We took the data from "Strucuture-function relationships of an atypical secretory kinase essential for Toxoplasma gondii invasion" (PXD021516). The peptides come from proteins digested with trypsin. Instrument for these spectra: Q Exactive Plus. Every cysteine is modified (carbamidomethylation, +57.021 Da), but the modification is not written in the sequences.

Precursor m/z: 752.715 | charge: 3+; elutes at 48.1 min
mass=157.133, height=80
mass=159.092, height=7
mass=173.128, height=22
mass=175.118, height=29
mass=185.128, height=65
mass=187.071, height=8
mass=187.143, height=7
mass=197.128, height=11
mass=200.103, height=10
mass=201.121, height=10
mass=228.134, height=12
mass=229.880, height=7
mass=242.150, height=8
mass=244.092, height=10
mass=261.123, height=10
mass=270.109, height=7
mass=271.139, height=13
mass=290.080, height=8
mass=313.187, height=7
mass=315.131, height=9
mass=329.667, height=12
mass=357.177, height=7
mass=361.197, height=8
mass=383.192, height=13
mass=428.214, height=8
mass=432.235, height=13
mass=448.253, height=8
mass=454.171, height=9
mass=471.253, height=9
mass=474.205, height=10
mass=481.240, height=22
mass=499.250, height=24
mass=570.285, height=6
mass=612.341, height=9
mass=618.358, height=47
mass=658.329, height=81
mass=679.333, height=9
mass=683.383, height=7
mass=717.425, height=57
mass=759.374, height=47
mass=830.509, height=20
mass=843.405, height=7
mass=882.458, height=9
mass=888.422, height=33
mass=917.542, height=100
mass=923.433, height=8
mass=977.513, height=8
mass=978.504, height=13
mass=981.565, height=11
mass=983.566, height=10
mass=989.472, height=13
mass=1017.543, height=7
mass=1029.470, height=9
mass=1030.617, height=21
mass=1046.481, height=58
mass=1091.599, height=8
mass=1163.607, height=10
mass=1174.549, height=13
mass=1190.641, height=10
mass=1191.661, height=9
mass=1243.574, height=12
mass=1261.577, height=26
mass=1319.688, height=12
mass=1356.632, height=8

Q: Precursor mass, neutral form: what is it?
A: The m/z less the proton mass (1.00728), all multiplied by 3, is 2255.123 Da.

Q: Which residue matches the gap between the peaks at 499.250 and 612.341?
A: Here the gap is 113.091, a match for leucine or isoleucine (L/I) with its residue mass of 113.084.

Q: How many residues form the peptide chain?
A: The peptide is 22 residues long.

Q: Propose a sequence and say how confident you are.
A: ALADGALAAQLSQGTETPEAWR (prob. 99%)

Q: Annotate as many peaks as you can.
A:
157.133,a2
159.092,immonium W
173.128,int. LS-28
175.118,y1
185.128,b2
187.071,int. AD
200.103,int. AQ
201.121,int. LS
242.150,int. QL
244.092,int. ADG
271.139,int. AAQ
313.187,int. AQL
315.131,int. ADGA
329.667,y5^2+
357.177,int. LADG
361.197,y2
428.214,b5
432.235,y3
471.253,a6
481.240,b6-18
499.250,b6
612.341,b7
658.329,y5
679.333,y12-17^2+
683.383,b8
759.374,y6
882.458,b10
888.422,y7
989.472,y8
1029.470,y9-17
1046.481,y9
1174.549,y10
1243.574,y11-18
1261.577,y11
1356.632,y12-18